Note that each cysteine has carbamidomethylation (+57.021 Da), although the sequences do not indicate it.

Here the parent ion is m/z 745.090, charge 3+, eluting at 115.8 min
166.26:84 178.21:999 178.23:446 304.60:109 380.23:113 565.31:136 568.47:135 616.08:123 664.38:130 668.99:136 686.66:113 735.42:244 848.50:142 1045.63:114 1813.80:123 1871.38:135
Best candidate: GTIDVSK(gg)LVTGTVLAVFGSVR - 60%
Identified fragments: 565.31 -> y5, 664.38 -> y6, 735.42 -> y7, 848.50 -> y8

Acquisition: Organism of origin: Homo sapiens. Sample conditions: strain: HEK293T; material: cells; genotype: mysterin wild type overexpression; extract: K-ε-GG ubiquitin remnant peptide enrichment. For digestion, trypsin was used. Instrument used: Orbitrap Fusion Lumos. Fragmentation used: HCD.